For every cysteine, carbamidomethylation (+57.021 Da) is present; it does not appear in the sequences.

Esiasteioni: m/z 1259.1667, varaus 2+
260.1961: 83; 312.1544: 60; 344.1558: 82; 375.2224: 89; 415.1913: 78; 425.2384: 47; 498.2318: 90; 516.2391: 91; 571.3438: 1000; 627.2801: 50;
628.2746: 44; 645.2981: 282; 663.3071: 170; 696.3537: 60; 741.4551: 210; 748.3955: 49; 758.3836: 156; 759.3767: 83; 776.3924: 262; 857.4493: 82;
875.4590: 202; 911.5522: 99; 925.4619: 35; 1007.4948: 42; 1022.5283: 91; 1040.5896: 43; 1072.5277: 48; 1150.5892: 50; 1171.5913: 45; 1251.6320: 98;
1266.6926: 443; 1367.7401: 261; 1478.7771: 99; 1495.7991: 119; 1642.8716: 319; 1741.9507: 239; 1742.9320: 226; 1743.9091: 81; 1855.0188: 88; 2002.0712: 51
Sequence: SGAQATFIVFQTPEEGIGIPVDLK
Confidence: firm
Precursor mass error: +1.0 ppm | Intensity explained: 88% | Precursor neutral mass: 2516.319 Da
Peak assignments: y5 571.34 | y12 1266.69 | y15 1642.87 | b7-H2O 645.30 | b8 776.39 | y13 1367.74 | y16 1741.95 | y7 741.46 | b9 875.46 | b7 663.31 | b8-H2O 758.38 | y14 1495.80 | y9 911.55 | y14-NH3 1478.78 | b12 1251.63 | b6 516.24 | b10 1022.53 | b6-H2O 498.23 | y3 375.22 | y17 1855.02 | y2 260.20 | b9-H2O 857.45 | b4 344.16 | b5 415.19 | PVD internal 312.15 | y18 2002.07 | b11 1150.59 | y14²⁺ 748.40 | IPVD internal 425.24 | y10 1040.59

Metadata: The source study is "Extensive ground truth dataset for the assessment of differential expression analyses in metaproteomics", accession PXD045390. The digest was prepared with trypsin. Spectra were acquired by HCD fragmentation; the instrument was Orbitrap Exploris 480.